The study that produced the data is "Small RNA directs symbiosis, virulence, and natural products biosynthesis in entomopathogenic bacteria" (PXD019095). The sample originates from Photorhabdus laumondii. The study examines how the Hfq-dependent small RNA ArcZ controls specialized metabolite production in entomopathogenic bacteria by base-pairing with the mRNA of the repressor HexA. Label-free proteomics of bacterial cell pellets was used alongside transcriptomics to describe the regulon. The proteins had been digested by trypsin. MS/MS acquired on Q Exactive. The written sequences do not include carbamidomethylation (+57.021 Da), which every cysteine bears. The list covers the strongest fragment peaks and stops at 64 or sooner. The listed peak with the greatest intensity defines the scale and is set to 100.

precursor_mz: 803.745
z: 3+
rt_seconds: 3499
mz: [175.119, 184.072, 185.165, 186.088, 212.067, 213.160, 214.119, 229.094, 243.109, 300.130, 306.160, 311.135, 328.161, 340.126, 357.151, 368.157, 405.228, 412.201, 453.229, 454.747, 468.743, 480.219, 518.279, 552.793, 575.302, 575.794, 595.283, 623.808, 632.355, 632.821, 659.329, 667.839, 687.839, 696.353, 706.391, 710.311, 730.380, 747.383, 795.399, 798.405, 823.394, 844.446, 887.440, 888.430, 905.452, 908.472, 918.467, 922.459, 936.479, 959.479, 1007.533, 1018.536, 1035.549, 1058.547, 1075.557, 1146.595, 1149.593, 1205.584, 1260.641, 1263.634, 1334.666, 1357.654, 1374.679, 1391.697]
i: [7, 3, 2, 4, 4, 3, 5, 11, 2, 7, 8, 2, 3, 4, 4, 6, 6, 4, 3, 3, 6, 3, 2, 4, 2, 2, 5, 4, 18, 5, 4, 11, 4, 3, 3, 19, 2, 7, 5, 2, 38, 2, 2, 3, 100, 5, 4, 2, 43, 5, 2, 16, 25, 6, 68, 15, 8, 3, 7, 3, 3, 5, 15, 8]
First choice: TEHGGLDILVNNAGITGDNLVMR
Probability correct: 99%
Modifications: none
Elemental formula: C101H169N31O35S
Calculated monoisotopic mass: 2408.2118 Da
Bond coverage: 16 of 22
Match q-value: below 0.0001
From protein: 3-oxoacyl-[acyl-carrier-protein] reductase (fabG, A0A6L9JFR1)
Organism: Photorhabdus laumondii
Order not shown by the fragments: T1-H3, G4-L6, T16-G17, N19-L20
Peaks accounted for: y1 +R 175.119 | y2 +M 306.160 | y3 +V 405.228 | y5 +NL 632.355 | y6 +D 747.383 | y8 +TG 905.452 | y8++ 453.229 | y9 +I 1018.536 | y10 +G 1075.557 | y11 +A 1146.595 | y12 +N 1260.641 | y13 +N 1374.679 | y13++ 687.839 | b3 +TEH 368.157 | b6 +GGL 595.283 | b7 +D 710.311 | b8 +I 823.394 | b8++ 412.201 | b9 +L 936.479 | b9++ 468.743 | b10 +V 1035.549 | b10++ 518.279 | b11 +N 1149.593 | b11++ 575.302 | b12 +N 1263.634 | b13 +A 1334.666 | b13++ 667.839 | b14 +G 1391.697 | b14++ 696.353 | y8-H2O 887.440 | y8-NH3 888.430 | y13-NH3 1357.654 | b9-H2O 918.467 | b12-NH3++ 623.808 | b13-NH3++ 659.329 | a8 795.399 | a9 908.472 | int. LV-CO 185.165 | int. NA 186.088 | int. LV 213.160 | int. VN 214.119 | int. NN 229.094 | int. NAG 243.109 | int. NNA 300.130 | int. VNN 328.161 | int. NNAG 357.151 | b11++ 13C 575.794